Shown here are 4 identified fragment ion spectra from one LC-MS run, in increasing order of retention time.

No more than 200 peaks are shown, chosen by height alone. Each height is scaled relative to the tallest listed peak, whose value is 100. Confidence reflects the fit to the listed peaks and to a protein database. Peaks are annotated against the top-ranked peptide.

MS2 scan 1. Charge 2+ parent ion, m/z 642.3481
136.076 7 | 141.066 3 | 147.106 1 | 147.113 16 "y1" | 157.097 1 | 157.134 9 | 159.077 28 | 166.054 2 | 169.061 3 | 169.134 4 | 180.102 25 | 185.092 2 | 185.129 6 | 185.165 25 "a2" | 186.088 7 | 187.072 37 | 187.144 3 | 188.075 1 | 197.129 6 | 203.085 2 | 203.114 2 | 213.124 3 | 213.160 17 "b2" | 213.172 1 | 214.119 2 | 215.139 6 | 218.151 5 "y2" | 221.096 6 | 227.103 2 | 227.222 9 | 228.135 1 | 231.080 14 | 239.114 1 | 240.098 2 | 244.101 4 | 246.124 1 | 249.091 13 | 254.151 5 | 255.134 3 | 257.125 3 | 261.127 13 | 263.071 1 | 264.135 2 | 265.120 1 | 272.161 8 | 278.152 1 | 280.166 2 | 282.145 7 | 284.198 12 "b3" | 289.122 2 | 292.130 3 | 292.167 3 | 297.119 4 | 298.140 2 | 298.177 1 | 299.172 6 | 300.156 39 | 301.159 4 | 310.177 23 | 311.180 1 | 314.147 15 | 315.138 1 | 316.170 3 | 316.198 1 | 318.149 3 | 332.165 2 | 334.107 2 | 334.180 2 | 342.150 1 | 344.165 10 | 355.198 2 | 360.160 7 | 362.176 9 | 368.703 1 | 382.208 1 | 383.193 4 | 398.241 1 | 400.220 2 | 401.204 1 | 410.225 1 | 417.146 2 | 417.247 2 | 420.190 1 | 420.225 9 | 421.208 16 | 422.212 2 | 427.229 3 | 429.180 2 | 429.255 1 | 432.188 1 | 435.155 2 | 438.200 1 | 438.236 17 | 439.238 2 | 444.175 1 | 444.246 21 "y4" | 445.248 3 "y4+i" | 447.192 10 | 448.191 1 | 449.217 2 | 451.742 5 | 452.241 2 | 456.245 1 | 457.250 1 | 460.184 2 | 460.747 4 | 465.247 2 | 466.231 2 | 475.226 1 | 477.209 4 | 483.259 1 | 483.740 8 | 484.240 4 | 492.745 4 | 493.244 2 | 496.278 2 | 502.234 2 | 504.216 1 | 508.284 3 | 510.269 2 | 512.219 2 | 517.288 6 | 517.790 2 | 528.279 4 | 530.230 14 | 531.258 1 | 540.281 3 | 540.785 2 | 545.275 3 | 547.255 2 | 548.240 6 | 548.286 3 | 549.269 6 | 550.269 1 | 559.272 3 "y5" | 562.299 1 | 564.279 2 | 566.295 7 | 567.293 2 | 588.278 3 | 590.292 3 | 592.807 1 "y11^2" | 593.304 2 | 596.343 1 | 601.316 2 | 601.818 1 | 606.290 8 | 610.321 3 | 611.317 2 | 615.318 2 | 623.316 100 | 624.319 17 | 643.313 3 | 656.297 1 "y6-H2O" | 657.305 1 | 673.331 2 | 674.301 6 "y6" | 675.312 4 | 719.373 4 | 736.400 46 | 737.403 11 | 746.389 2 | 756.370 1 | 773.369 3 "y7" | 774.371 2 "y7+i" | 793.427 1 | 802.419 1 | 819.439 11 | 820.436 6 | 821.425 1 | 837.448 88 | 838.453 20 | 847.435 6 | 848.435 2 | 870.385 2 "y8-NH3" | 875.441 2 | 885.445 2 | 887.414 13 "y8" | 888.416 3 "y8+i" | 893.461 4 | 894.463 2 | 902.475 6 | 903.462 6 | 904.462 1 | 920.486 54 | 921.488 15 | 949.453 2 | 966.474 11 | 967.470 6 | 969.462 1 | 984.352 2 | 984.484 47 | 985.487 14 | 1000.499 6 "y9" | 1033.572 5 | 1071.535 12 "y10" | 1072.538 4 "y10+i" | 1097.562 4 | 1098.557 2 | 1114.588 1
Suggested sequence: VIAINVDDPEAK
Probability correct: 99%
Runners-up: nothing close
Elemental formula: C56H94N14O20; Mass error: +3.7 ppm; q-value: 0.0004; Protein: inorganic diphosphatase (ppa1b, Q568N9); Order taken from the database: P9-E10
Likely also present: DAIM[+15.9949]TIGQQYK [z=2] - 187.072 -> b2, 300.156 -> b3, 310.177 -> y2, 438.236 -> y3, 447.192 -> b4, 548.240 -> b5, 566.295 -> y4, 623.316 -> y5, 736.400 -> y6, 837.448 -> y7, 984.484 -> y8, 1097.562 -> y9

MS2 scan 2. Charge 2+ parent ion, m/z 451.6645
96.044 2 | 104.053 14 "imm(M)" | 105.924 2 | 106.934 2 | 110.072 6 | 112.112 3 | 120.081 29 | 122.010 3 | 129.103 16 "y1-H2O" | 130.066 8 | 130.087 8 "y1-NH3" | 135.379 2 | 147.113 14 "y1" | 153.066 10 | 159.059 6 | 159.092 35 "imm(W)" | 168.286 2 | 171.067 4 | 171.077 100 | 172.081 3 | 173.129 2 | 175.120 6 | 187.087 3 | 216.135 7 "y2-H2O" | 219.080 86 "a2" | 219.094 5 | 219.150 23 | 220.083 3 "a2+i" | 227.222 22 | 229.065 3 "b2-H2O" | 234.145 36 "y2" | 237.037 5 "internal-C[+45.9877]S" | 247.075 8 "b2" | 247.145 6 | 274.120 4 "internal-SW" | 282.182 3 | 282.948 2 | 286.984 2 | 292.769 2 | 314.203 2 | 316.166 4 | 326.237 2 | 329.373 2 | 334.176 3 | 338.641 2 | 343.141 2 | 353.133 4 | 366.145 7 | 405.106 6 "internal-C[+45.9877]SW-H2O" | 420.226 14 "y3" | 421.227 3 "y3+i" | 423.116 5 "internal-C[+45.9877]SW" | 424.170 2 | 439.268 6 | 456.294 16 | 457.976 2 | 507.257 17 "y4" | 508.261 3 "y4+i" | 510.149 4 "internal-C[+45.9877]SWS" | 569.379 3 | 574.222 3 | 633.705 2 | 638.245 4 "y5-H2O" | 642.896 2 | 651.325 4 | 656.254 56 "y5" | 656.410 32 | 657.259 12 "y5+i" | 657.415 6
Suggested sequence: DMC[+45.9877]SWSK
Probability correct: 90%
Runners-up: nothing close

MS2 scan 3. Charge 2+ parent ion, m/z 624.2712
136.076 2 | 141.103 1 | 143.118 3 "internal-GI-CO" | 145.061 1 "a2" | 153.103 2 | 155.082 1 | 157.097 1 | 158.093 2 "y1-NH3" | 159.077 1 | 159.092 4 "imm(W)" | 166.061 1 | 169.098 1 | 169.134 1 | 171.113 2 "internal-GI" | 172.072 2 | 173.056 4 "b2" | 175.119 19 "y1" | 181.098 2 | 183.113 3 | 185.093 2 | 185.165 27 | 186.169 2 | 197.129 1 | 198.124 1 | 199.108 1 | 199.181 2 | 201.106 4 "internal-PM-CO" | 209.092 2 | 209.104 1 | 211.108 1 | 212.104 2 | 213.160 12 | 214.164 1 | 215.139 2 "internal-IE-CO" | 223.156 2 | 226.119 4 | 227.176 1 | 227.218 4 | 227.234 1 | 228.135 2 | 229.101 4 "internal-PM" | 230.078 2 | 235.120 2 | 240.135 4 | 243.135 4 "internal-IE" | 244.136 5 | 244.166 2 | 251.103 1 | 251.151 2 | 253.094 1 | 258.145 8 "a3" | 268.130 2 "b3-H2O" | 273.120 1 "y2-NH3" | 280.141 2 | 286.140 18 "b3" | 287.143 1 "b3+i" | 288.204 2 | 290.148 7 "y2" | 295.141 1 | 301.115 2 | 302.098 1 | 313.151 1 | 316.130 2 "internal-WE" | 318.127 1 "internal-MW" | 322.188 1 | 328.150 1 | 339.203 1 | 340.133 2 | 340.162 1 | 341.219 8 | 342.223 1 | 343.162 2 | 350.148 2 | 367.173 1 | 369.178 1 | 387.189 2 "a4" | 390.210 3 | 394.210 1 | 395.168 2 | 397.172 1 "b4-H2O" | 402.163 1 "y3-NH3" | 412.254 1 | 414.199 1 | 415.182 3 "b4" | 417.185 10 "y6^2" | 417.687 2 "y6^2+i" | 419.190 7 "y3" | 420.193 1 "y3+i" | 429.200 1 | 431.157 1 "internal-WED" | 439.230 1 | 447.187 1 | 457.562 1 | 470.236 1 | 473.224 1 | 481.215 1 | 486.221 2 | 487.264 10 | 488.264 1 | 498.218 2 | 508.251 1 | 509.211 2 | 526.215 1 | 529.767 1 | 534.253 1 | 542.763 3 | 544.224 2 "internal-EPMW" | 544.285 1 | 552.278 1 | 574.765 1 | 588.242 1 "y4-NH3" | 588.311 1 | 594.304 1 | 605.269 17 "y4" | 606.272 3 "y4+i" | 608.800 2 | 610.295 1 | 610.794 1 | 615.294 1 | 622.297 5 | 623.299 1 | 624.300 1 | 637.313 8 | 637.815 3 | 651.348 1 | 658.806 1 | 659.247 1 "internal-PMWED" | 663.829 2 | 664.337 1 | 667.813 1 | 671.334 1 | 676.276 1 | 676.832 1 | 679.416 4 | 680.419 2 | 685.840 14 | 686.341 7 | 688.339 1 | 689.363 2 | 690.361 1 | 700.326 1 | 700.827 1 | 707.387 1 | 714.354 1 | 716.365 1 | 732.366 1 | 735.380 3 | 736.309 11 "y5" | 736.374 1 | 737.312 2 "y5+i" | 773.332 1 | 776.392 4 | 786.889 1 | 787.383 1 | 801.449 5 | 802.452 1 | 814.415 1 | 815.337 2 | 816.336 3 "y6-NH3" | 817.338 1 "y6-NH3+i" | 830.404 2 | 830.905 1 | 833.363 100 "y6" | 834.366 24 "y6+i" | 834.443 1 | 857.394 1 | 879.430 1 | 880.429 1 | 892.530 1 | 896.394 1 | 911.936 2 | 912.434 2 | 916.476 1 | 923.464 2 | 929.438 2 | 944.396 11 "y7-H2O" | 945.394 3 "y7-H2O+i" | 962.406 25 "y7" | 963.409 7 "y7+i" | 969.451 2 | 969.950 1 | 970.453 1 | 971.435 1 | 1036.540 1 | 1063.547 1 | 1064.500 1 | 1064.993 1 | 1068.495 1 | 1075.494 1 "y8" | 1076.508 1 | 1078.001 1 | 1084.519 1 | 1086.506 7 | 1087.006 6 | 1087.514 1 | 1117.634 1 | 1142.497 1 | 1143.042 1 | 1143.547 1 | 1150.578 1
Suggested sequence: DGIEPMWEDR
Probability correct: 99%
Runners-up: nothing close
Elemental formula: C53H78N14O19S; Mass error: -0.8 ppm; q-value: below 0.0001; Protein: Eukaryotic translation initiation factor 4E-1B (eif4e1b, Q9PW28); Order taken from the database: D1-G2
Likely also present: VLFPAPQPQNVPVAAPPK [z=3] - 213.160 -> b2, 244.166 -> y2, 341.219 -> y3, 412.254 -> y4, 679.416 -> y7, 892.530 -> y9, 1117.634 -> y11

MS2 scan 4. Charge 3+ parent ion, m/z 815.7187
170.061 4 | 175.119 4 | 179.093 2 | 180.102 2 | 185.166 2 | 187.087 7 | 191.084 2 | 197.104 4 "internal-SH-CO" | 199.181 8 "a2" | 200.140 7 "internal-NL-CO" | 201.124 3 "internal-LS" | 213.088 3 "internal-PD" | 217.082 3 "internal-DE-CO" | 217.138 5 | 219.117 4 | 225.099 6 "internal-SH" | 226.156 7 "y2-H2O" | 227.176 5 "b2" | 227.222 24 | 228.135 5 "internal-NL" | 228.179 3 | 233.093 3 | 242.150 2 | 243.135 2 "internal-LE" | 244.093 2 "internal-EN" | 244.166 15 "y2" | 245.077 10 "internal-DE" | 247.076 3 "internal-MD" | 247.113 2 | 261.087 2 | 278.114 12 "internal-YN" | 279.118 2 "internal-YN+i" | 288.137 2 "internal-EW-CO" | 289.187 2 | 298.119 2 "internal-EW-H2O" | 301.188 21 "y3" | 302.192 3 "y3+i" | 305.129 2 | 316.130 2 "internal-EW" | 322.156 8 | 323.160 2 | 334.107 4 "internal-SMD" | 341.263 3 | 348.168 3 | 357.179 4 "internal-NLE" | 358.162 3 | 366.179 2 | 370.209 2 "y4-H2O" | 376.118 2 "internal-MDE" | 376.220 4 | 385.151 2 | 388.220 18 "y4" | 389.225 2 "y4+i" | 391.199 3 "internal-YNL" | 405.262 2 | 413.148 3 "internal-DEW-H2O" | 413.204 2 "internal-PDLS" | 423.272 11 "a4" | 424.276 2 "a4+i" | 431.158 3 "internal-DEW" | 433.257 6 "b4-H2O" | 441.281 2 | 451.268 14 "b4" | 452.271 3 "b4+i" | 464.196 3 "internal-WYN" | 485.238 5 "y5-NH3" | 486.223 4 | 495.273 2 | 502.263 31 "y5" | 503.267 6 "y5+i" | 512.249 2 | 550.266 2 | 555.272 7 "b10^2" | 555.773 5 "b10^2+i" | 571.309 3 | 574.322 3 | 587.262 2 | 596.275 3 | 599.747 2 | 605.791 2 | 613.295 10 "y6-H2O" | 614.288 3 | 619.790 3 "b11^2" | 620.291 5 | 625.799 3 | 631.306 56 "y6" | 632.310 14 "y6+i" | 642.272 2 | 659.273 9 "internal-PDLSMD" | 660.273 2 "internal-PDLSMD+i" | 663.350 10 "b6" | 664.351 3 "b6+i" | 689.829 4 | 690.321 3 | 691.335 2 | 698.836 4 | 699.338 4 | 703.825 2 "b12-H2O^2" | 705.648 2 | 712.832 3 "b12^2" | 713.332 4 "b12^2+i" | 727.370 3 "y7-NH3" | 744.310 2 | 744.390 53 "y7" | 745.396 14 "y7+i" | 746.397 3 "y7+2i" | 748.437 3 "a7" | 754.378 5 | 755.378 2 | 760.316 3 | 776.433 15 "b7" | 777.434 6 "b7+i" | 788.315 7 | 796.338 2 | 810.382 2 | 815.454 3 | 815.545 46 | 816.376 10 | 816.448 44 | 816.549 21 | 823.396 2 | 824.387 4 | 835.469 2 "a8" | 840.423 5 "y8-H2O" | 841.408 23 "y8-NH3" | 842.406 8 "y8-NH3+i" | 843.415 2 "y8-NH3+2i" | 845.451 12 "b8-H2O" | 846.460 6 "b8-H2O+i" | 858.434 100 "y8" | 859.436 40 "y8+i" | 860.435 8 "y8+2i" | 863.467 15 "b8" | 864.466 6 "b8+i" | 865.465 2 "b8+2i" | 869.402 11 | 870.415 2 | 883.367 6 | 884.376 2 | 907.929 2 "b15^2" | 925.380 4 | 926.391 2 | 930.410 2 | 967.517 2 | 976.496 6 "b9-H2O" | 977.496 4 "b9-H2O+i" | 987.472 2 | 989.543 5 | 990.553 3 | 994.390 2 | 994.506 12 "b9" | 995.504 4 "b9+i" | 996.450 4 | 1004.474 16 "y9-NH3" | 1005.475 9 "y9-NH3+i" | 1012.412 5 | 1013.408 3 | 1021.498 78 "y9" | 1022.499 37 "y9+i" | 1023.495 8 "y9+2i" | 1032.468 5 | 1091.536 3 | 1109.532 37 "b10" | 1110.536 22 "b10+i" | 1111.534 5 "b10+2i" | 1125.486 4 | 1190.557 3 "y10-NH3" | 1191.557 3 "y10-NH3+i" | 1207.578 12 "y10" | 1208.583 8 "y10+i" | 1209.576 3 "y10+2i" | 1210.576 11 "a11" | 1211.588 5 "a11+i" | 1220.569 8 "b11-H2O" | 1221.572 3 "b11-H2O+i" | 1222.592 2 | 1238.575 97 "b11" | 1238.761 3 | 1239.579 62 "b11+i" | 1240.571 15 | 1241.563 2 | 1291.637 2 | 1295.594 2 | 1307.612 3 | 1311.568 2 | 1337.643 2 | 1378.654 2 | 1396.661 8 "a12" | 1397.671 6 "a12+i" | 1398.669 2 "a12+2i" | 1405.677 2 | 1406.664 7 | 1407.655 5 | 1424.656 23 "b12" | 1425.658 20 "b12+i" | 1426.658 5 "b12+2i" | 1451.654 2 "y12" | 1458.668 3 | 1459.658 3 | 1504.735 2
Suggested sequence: LLSHPDLSMDEWYNLENSGPK
Probability correct: 99%
Runners-up: nothing close
Elemental formula: C108H161N27O36S; Mass error: +1.0 ppm; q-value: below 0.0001; Protein: Extended synaptotagmin-1 isoform X1 (esyt1b, A0A8N7T8M6); Order taken from the database: S3-H4, P5-D6, P20-K21

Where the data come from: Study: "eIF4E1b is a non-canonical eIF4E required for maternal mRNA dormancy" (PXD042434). Organism of origin: Danio rerio. Digestion protease: trypsin. These are HCD spectra.